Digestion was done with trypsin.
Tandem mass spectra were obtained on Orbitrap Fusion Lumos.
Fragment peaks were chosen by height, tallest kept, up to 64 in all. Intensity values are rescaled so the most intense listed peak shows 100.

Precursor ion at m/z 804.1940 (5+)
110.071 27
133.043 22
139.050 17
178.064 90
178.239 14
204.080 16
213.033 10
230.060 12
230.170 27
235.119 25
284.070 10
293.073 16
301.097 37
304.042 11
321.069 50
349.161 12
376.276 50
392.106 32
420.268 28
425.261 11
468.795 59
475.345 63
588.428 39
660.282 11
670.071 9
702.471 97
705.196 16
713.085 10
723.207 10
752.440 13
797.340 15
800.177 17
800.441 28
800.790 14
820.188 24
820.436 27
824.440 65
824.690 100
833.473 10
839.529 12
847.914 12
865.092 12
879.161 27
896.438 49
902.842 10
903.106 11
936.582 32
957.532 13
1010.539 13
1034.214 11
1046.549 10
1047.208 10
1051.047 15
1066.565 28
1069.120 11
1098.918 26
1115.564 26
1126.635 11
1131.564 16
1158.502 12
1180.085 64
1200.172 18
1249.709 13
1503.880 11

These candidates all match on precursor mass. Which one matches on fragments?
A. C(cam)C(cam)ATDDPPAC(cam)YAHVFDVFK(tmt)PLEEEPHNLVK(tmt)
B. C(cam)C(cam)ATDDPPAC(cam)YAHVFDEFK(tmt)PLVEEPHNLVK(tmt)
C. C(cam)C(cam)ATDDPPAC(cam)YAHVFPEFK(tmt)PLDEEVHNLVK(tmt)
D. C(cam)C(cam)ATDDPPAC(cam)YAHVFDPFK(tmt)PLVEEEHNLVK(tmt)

Best fit: B
Matched fragment ions of the b and y series: 24 for A, 26 for B, 20 for C and 22 for D.

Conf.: confident, 99%
Explained peaks:
immonium H	110.071
a1	133.043
cleaved tag	230.170
int(PH)	235.119
a2	293.073
b2	321.069
int(PHN)	349.161
y1	376.276
b3	392.106
y5²⁺	420.268
y6²⁺	468.795
y2	475.345
y3	588.428
int(PPAC(cam)YA)	660.282
y13³⁺	670.071
y4	702.471
b6-H2O	705.196
y14³⁺	713.085
b6	723.207
y11²⁺	752.440
precursor-NH3⁵⁺	800.790
y17³⁺	833.473
y5	839.529
y18³⁺	879.161
y19³⁺	902.842
y6	936.582
y21³⁺	1010.539
y22³⁺	1034.214
y23³⁺	1066.565
y14²⁺	1069.120
y24³⁺	1098.918
y15²⁺	1126.635
y16²⁺	1200.172
y17²⁺	1249.709
y11	1503.880